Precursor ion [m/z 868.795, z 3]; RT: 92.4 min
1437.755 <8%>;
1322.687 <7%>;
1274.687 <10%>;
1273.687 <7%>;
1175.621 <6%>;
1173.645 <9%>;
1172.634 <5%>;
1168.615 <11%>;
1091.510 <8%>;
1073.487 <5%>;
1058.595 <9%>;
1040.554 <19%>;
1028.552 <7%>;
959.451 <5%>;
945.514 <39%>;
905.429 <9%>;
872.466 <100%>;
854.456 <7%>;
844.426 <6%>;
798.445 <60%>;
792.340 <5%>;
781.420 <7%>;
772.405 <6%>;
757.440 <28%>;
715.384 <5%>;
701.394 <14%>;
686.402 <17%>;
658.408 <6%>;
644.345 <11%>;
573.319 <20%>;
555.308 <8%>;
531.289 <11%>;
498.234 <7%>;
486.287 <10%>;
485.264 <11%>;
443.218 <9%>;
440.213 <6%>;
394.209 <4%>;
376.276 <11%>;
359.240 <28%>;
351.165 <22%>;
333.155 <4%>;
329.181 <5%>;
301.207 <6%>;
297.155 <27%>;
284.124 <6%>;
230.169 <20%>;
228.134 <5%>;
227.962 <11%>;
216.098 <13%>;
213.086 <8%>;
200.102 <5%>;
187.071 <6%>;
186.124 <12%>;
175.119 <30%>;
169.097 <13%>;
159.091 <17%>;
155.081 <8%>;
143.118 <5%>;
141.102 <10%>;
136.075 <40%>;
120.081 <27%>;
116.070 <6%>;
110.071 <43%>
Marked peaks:
  175.119 y1
  359.240 y3
  531.289 y5
  701.394 y7
  798.445 y8
  945.514 y9
  1058.595 y10
  1172.634 y11
  1273.687 y12
  301.207 b1
  486.287 b3
  573.319 b4
  686.402 b5
  757.440 b6
  872.466 b7
  1040.554 b9
  1168.615 b10
  781.420 y8-17
  555.308 b4-18
  854.456 b7-18
  658.408 a5
  141.102 int(PA-28)
  155.081 int(PG)
  169.097 int(PA)
  187.071 int(AD)
  200.102 int(AQ)
  213.086 int(DP)
  216.098 int(QS)
  228.134 int(NL)
  284.124 int(ADP)
  297.155 int(PAQ)
  329.181 int(QSL)
  440.213 int(PGLGD)
  120.081 Imm-F
  136.075 Imm-Y
  230.169 whole tag
  1274.687 y12 isotope
Interpretation: (tmt)-AGQSLADPAQYTNLFPGLGDALR
P(correct): 99%
Intensity explained: 71%; Bond coverage: 17 of 22; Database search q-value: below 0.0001; Protein match: Coatomer subunit beta' (beta'COP, O62621); Location: 786-808; Protein's organism: Drosophila melanogaster; Neutral mass: 2603.363 Da

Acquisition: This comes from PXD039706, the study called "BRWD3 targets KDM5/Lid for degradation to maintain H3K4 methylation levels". Derived from Drosophila melanogaster. Recorded for this sample: material: embryos; time: 18-24 h after egg laying; extract: anti-HA immunoprecipitation; mixed conditions: BRWD3-HA IP and Oregon-R control IP, 3 replicates each. Proteins were proteolysed with trypsin. Tandem mass spectra were obtained on Orbitrap Fusion by means of HCD fragmentation.